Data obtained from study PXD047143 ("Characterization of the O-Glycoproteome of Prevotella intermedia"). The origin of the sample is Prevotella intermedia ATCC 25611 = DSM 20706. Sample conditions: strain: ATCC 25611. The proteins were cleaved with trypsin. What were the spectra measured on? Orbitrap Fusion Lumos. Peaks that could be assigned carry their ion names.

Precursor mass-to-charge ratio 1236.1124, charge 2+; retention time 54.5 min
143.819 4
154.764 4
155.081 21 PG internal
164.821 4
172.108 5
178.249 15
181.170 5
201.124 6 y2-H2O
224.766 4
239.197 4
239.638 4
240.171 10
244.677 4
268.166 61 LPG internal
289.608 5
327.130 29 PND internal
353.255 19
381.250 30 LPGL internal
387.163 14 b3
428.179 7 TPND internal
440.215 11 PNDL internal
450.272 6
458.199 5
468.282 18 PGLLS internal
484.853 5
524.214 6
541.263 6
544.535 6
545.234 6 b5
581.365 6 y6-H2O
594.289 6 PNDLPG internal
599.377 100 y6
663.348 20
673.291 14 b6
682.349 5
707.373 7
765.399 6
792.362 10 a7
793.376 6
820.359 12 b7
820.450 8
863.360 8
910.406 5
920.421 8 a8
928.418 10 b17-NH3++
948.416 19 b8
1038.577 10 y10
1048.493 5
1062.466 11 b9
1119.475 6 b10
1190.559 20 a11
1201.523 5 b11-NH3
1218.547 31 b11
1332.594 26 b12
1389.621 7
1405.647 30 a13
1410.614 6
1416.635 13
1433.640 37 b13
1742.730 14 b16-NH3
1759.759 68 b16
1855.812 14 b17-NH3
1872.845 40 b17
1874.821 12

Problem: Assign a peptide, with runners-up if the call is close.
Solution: RDDTGQFQNGVNTPNDLPGLLSL, 0.99

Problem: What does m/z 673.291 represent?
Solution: m/z: 673.291 | Ion: b6 | Description: the first 6 residues (RDDTGQ), charge 1+

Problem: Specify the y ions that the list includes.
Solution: y6 and y10.

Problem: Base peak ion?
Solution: m/z 599.377 represents y6, namely the last 6 residues (PGLLSL), charge 1+.

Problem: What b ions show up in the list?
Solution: b3, b5, b6, b7, b8, b9, b10, b11, b12, b13, b16 and b17.